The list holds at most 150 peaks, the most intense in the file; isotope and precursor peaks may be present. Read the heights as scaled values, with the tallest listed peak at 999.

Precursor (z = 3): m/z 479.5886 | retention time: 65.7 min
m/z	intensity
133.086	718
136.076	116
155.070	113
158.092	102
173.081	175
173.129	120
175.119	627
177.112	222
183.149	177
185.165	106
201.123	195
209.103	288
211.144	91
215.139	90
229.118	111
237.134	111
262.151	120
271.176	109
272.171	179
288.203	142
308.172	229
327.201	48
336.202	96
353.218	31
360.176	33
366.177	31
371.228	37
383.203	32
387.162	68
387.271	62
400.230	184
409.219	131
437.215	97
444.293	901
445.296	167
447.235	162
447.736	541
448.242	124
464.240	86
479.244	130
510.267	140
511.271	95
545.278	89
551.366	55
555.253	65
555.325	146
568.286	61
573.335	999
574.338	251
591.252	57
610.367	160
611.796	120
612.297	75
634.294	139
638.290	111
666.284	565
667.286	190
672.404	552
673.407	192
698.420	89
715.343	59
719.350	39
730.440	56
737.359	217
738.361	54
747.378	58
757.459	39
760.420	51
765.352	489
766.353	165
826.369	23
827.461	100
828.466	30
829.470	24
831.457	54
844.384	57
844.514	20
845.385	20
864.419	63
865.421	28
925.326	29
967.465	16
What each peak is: 158.092 -> y1-NH3, 175.119 -> y1, 201.123 -> internal VE-CO, 209.103 -> b2, 229.118 -> internal VE, 237.134 -> internal HV, 271.176 -> y2-NH3, 288.203 -> y2, 308.172 -> b3, 366.177 -> internal HVE, 387.271 -> y3, 409.219 -> a4, 437.215 -> b4, 444.293 -> y4, 445.296 -> y4 iso1, 555.325 -> y5-H2O, 573.335 -> y5, 574.338 -> y5 iso1, 591.252 -> b6-H2O, 638.290 -> a7, 666.284 -> b7, 667.286 -> b7 iso1, 672.404 -> y6, 673.407 -> y6 iso1, 737.359 -> a8, 738.361 -> a8 iso1, 765.352 -> b8, 766.353 -> b8 iso1, 864.419 -> b9, 865.421 -> b9 iso1
Candidate peptides: {"AHVEGDGVVEGVIR": "99%"}
Modified residues: none
Precursor error: +1.4 ppm
Explained intensity: 57%
Cleavages seen: 10 of 13
Species: Mus musculus
Precursor neutral mass: 1435.744 Da
Residues the ladder does not order: A1-H2, G5-G7

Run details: Material from Mus musculus was analysed. The study asks which proteins interact with the ubiquitin ligase Uhrf2 in hepatocytes, since Uhrf2 regulates liver regeneration. AML12 cells with doxycycline-inducible Uhrf2-BioID were biotin-labelled, some also treated with the proteasome inhibitor MG-132, and biotinylated proteins were pulled down with streptavidin for mass spectrometry. Conditions of this sample: strain: AML12; material: hepatocyte cell line cells; genotype: doxycycline-inducible Uhrf2-BioID; treatment: doxycycline + MG-132; dose: doxycycline 10 ug/ml, MG-132 5 uM; medium: DMEM, 10% FBS, 1% penicillin/streptomycin, 50 uM biotin; extract: streptavidin pull-down of biotinylated proteins. The proteins were cleaved with trypsin. Mass spectrometer: Q Exactive HF.